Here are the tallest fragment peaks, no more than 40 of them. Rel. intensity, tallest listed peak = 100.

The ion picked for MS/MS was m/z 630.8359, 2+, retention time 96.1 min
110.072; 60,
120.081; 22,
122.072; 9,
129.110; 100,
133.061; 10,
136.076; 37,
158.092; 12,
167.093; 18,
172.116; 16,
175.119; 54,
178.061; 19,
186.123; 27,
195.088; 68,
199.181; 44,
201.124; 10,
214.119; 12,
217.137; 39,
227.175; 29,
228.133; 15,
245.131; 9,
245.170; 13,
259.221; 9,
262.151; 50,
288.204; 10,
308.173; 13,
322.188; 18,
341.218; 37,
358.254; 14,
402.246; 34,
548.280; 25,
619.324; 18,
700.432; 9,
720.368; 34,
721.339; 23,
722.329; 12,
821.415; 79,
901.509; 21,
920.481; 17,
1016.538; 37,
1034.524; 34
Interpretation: MLDSNGELLIR (99%)
Formula: C53H93N15O18S | Calculated mass: 1259.6544 Da | Intensity explained: 17% | Bonds covered: 5 of 10 | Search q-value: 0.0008 | From protein: Contactin-1 (CNTN1, Q12860) | Position in protein: 561-571 | Species: Homo sapiens | Precursor neutral mass: 1259.657 Da | Specificity: one end was not made by the enzyme
Marked peaks: 175.119 [y1 +R], 288.204 [y2 +I], 700.432 [y6], 901.509 [y8 +SN], 1016.538 [y9 +D], 245.131 [b2 +ML], 158.092 [y1-NH3], 217.137 [a2]

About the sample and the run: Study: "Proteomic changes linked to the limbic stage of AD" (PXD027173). The sample analysed here came from Homo sapiens. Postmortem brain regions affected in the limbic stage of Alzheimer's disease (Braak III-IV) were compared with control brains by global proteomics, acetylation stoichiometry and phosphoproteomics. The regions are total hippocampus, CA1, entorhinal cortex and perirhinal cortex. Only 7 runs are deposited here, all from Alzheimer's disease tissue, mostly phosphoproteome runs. Sample conditions: material: brain tissue, entorhinal cortex; clinical group: Alzheimer's disease (Braak stage III-IV); extract: NAS-d3 chemical acetylation, unenriched peptides (global proteome and acetylome). For digestion, trypsin was used. Recorded with HCD fragmentation (instrument: Q Exactive HF).